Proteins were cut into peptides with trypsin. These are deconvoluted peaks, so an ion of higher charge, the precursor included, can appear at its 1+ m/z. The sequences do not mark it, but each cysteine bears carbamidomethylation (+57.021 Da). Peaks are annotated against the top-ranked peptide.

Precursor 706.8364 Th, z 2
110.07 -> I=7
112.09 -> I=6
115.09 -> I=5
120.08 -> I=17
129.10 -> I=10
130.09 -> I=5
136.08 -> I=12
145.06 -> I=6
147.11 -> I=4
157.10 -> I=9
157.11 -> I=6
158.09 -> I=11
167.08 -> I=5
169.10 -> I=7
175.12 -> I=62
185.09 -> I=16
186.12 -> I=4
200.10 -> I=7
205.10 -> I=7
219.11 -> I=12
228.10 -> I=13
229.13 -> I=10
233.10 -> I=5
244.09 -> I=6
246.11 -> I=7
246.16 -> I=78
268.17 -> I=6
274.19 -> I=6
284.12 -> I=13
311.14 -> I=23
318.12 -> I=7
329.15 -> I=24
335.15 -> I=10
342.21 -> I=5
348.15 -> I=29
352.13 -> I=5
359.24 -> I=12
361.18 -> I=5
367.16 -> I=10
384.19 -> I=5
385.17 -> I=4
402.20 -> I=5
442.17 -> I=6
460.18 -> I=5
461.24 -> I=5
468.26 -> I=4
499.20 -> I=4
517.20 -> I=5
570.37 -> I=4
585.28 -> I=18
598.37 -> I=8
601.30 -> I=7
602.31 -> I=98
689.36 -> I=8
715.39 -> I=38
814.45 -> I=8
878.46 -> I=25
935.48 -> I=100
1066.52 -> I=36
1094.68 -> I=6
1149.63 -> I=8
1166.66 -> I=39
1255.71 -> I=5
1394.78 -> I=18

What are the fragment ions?
y1 (175.12); y2 (335.15); y5 (602.31); y6 (715.39); y7 (878.46); y8 (935.48); y9 (1066.52); b2 (145.06); y1-H2O (157.11); y1-NH3 (158.09); y2-NH3 (318.12); y5-NH3 (585.28); b3-H2O (228.10); b4-H2O (329.15); b5-H2O (460.18); b6-H2O (517.20); internal PA (169.10); internal TM-CO (205.10); internal TM (233.10); internal PAV (268.17); internal MGY (352.13); immonium R-NH3 (112.09); immonium Y (136.08)

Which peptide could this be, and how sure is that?
SGTTMGYLPAVCR - firm, 99%

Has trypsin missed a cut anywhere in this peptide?
None were missed.

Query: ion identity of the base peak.
The identity of the m/z 935.48 peak is y8: the last 8 residues (GYLPAVCR), charge 1+.

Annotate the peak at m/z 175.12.
m/z 175.12 is labelled y1, which refers to the last residue (R), charge 1+.

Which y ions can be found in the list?
y1, y2, y5, y6, y7, y8 and y9.